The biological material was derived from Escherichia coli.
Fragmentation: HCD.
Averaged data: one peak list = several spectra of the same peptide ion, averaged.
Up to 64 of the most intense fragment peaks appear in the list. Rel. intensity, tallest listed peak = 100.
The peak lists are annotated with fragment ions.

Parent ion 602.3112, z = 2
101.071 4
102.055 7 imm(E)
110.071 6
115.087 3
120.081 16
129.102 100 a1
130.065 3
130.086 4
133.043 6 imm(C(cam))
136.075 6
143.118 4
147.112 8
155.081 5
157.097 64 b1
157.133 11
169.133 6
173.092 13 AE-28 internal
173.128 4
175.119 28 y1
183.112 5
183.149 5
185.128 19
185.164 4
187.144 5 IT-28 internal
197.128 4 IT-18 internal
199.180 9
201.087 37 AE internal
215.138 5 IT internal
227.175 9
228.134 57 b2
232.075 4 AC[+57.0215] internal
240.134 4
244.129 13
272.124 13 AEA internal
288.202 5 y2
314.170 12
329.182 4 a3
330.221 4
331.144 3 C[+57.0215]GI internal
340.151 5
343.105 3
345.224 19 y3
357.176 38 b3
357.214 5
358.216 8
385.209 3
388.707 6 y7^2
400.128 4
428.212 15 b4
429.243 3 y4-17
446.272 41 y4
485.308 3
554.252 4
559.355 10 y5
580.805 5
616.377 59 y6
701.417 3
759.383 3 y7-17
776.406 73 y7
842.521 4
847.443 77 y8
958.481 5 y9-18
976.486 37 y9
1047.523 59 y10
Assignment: [+43.0058]-IAEAC[+57.0215]GITGIR, confident
Molecular formula: C49H86N16O17S
Calculated monoisotopic mass: 1202.6078 Da
Intensity explained: 79%
Bonds covered: 10 of 10
Taxon: Escherichia coli
Order not shown by the fragments: none